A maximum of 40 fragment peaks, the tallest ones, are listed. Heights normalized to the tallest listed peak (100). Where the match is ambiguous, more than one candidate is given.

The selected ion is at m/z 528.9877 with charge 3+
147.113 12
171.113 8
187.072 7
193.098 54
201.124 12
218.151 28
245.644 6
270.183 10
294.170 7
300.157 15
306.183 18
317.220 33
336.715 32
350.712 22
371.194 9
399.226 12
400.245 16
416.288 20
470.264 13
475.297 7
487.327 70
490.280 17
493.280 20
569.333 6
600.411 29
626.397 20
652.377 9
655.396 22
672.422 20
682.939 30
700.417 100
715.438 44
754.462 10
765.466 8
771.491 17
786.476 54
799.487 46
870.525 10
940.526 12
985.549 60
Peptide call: [Carbamidomethyl]-YLRPLVADIAVVAK, 90%
Chemical formula: C74H125N19O19 | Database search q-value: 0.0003 | Measured neutral mass: 1583.941 Da | Order not shown by the fragments: none
Ions assigned:
  147.113 y1
  171.113 internal VA
  187.072 internal AD
  193.098 a1
  201.124 y2-NH3
  218.151 y2
  245.644 b3++
  270.183 internal AVV
  294.170 b4++
  300.157 internal ADI
  306.183 a2
  317.220 y3
  350.712 b5++
  371.194 internal ADIA
  399.226 internal LVAD
  400.245 b6++
  416.288 y4
  487.327 y5
  490.280 b3
  493.280 b8++
  600.411 y6
  626.397 y12++
  672.422 a5
  682.939 y13++
  700.417 b5
  715.438 y7
  771.491 a6
  786.476 y8
  799.487 b6
  870.525 b7
  985.549 b8

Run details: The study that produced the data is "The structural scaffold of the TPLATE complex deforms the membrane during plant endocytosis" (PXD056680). The sample under study is from Arabidopsis thaliana. Peptides were produced with trypsin as the protease.